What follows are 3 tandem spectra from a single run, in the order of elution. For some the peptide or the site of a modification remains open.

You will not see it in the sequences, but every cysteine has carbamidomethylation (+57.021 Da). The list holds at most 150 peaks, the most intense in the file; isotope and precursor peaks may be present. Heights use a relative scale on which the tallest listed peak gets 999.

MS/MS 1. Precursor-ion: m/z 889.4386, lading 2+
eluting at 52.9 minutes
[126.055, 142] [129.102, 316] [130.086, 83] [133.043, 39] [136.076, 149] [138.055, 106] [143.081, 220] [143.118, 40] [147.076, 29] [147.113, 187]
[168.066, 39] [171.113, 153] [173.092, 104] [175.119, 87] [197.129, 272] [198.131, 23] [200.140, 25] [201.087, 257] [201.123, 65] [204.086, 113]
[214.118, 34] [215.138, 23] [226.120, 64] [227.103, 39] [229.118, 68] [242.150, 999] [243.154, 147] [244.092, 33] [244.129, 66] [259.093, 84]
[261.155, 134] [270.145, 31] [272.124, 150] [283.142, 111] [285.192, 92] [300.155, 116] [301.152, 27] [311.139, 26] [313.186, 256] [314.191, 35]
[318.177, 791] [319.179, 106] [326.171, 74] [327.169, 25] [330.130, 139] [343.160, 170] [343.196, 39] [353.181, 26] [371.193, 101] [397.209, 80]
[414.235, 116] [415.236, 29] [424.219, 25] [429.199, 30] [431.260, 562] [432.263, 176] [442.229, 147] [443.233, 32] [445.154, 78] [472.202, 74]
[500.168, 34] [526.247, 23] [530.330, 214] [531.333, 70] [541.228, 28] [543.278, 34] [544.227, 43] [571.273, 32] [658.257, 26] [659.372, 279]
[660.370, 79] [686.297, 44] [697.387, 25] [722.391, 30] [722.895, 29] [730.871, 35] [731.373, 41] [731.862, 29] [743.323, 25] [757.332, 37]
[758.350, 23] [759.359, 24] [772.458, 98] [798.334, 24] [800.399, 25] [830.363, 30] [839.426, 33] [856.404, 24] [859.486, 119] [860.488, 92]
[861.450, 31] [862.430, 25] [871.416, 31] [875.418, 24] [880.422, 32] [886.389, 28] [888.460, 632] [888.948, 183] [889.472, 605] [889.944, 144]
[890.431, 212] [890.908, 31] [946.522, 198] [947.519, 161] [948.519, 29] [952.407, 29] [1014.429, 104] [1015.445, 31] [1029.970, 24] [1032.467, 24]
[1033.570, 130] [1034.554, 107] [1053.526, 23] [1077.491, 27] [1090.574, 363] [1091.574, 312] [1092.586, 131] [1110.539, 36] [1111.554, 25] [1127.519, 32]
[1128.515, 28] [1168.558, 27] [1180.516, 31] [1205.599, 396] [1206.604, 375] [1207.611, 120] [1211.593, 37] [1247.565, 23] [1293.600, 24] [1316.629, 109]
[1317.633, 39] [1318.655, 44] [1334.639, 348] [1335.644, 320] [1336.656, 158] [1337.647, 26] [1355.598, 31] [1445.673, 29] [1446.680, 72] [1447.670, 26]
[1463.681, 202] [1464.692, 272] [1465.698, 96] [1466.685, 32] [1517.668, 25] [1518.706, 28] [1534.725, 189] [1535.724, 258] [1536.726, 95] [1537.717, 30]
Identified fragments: 147.113 [y1 +K]; 261.155 [y2 +N]; 318.177 [y3 +G]; 431.260 [y4 +I]; 530.330 [y5 +V]; 659.372 [y6 +E]; 772.458 [y7 +I]; 859.486 [y8 +S]; 946.522 [y9 +S]; 1090.574 [y11 +GS]; 1205.599 [y12 +D]; 1334.639 [y13 +E]; 1463.681 [y14 +E]; 1534.725 [y15 +A]; 143.081 [b2 +AA]; 242.150 [b3 +V]; 313.186 [b4 +A]; 442.229 [b5 +E]; 571.273 [b6 +E]; 686.297 [b7 +D]; 743.323 [b8 +G]; 129.102 [y1-H2O]; 130.086 [y1-NH3]; 244.129 [y2-NH3]; 301.152 [y3-NH3]; 414.235 [y4-NH3]; 1316.629 [y13-H2O]; 1445.673 [y14-H2O]; 759.359 [y15-NH3 2+]; 424.219 [b5-H2O]; 285.192 [a4]; 543.278 [a6]; 143.118 [AV-CO internal]; 171.113 [AV internal]; 173.092 [AE-CO internal]; 201.087 [AE internal]; 201.123 [SI internal]; 229.118 [EV internal]; 259.093 [EE internal]; 300.155 [VAE internal]; 330.130 [AEE internal]; 371.193 [AVAE internal]; 429.199 [VAEE internal]; 445.154 [AEED internal]; 243.154 [b3 isotope]; 314.191 [b4 isotope]; 319.179 [y3 isotope]; 415.236 [y4-NH3 isotope]; 432.263 [y4 isotope]; 443.233 [b5 isotope]; 531.333 [y5 isotope]; 660.370 [y6 isotope]; 860.488 [y8 isotope]; 947.519 [y9 isotope]; 948.519 [y9 2nd isotope]; 1091.574 [y11 isotope]; 1092.586 [y11 2nd isotope]; 1206.604 [y12 isotope]; 1207.611 [y12 2nd isotope]; 1317.633 [y13-H2O isotope]; 1335.644 [y13 isotope]; 1336.656 [y13 2nd isotope]; 1337.647 [y13 3rd isotope]; 1446.680 [y14-H2O isotope]; 1464.692 [y14 isotope]; 1465.698 [y14 2nd isotope]; 1535.724 [y15 isotope]; 1536.726 [y15 2nd isotope]; 1537.717 [y15 3rd isotope]
Potential peptides:
1. AAVAEEDGSSSIEVIGNK selected as M+2 (prob. 0.99)
Source protein: Plasma membrane calcium-transporting ATPase 2 (GL50803_0032658, A8B9U2) | Residues: 448-465 | Neutral mass: 1776.863 Da (M+2 peak)

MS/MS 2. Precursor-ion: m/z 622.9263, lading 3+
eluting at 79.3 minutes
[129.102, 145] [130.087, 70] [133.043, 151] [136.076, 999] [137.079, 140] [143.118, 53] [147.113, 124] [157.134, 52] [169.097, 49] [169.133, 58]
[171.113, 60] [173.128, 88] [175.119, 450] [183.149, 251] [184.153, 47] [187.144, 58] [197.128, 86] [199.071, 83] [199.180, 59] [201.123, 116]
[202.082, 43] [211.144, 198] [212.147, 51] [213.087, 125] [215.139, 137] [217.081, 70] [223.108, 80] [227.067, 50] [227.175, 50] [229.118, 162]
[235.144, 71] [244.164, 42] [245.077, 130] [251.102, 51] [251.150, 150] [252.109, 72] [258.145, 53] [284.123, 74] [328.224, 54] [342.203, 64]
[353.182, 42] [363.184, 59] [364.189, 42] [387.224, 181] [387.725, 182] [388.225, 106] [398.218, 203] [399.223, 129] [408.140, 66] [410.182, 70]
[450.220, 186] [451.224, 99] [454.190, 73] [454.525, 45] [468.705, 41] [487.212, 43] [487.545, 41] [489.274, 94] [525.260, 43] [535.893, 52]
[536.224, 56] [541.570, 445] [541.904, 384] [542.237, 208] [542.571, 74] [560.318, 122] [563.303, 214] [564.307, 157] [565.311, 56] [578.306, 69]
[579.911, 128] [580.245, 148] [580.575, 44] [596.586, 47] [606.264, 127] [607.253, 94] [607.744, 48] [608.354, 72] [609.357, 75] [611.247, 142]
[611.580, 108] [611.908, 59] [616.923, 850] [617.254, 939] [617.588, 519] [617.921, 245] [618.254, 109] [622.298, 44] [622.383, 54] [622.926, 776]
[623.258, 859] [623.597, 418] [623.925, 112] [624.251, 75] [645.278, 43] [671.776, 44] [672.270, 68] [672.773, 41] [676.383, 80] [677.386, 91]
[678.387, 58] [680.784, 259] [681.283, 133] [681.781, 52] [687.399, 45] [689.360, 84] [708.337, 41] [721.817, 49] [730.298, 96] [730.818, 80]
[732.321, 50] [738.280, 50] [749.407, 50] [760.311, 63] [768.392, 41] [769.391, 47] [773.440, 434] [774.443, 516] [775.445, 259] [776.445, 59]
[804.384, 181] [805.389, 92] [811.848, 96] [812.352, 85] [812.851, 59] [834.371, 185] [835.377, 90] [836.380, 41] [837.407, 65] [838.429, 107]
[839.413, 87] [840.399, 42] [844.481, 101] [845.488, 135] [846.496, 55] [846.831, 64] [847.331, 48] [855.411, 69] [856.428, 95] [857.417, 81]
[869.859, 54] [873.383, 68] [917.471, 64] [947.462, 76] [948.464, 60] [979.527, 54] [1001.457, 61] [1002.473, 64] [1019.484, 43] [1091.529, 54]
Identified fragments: nothing assigned
Potential peptides: no confident match
Neutral mass: 1865.757 Da

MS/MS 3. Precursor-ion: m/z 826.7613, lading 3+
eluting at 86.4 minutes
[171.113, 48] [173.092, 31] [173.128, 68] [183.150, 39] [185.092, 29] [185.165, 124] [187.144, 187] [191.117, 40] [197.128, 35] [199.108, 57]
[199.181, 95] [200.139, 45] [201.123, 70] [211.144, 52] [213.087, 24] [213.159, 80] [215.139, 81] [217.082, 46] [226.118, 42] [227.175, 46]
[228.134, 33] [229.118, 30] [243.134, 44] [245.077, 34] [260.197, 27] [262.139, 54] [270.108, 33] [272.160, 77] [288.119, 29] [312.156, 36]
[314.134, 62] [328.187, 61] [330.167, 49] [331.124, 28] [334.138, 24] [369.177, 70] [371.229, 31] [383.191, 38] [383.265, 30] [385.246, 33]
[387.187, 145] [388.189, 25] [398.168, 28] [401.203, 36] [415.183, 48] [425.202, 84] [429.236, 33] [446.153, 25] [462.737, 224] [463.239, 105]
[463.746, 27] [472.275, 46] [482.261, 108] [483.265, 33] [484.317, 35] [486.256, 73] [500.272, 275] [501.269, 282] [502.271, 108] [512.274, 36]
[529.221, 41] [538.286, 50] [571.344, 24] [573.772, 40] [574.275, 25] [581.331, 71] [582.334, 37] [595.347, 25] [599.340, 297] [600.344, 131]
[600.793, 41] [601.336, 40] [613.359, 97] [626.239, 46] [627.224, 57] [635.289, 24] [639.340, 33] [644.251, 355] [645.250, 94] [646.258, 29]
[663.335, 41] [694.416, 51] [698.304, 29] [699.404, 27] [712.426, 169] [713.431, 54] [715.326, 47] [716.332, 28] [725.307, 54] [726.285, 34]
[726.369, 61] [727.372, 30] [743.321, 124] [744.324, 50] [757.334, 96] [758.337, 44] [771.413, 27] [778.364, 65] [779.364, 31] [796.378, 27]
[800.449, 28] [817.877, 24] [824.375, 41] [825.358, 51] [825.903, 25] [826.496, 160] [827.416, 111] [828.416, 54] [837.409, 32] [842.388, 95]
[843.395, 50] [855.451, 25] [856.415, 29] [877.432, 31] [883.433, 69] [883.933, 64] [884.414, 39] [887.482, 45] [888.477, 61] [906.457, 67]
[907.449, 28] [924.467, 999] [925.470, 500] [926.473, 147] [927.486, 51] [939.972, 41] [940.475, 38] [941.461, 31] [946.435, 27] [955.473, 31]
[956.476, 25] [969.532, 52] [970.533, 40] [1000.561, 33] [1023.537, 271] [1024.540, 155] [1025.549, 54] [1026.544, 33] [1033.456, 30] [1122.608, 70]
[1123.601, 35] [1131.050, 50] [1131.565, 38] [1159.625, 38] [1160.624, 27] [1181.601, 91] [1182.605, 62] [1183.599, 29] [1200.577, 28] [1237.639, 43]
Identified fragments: 262.139 [y2 +DK]; 425.202 [y3 +Y]; 538.286 [y4 +L]; 639.340 [y5 +T]; 726.369 [y6 +S]; 924.467 [y8 +PT]; 462.737 [y8 2+]; 1023.537 [y9 +V]; 512.274 [y9 2+]; 1122.608 [y10 +V]; 1237.639 [y11 +D]; 883.433 [y16 2+]; 939.972 [y17 2+ +I]; 213.159 [b2 +VL]; 328.187 [b3 +D]; 429.236 [b4 +T]; 500.272 [b5 +A]; 599.340 [b6 +V]; 712.426 [b7 +I]; 906.457 [y8-H2O]; 907.449 [y8-NH3]; 482.261 [b5-H2O]; 581.331 [b6-H2O]; 694.416 [b7-H2O]; 185.165 [a2]; 472.275 [a5]; 571.344 [a6]; 171.113 [AV internal]; 173.092 [TA internal]; 183.150 [IP-CO internal]; 187.144 [TL-CO internal]; 197.128 [VP internal]; 199.108 [PT internal]; 201.123 [LD-CO internal]; 211.144 [IP internal]; 215.139 [TL internal]; 217.082 [DT internal]; 229.118 [LD internal]; 270.108 [DTA-H2O internal]; 272.160 [TAV internal]; 288.119 [DTA internal]; 312.156 [LDT-H2O internal]; 314.134 [PTD internal]; 330.167 [LDT internal]; 331.124 [DTN internal]; 385.246 [TAVI internal]; 387.187 [DTAV internal]; 401.203 [LDTA internal]; 415.183 [PTDT internal]; 446.153 [DTND internal]; 644.251 [PTDTND internal]; 663.335 [PTSTLY internal]; 388.189 [DTAV internal isotope]; 463.239 [y8 2+ isotope]; 483.265 [b5-H2O isotope]; 582.334 [b6-H2O isotope]; 600.344 [b6 isotope]; 645.250 [PTDTND internal isotope]; 646.258 [PTDTND internal 2nd isotope]; 713.431 [b7 isotope]; 727.372 [y6 isotope]; 883.933 [y16 2+ isotope]; 925.470 [y8 isotope]; 926.473 [y8 2nd isotope]; 940.475 [y17 2+ isotope]; 1024.540 [y9 isotope]; 1025.549 [y9 2nd isotope]; 1026.544 [y9 3rd isotope]; 1123.601 [y10 isotope]
Potential peptides:
1. VLDTAVIPTDTNDVVPTSTLYDK selected as M+1 (prob. 0.99)
Source protein: RNase L inhibitor (GL50803_007662, E2RTS3) | Residues: 401-423 | Neutral mass: 2477.262 Da (M+1 peak)

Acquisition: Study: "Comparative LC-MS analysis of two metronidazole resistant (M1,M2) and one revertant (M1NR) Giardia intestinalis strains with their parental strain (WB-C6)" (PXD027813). Organism(s): Giardia lamblia ATCC 50803. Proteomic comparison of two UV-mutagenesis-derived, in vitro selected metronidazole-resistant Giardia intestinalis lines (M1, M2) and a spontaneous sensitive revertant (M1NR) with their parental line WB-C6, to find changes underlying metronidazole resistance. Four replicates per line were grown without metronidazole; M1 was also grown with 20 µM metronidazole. Sample conditions: material: trophozoite cells; medium: TYI-S-33; strain: WB-C6; genotype: parental, metronidazole sensitive. Protease for the digest: trypsin. The fragmentation method was HCD, and the measurements were made on Q Exactive Plus.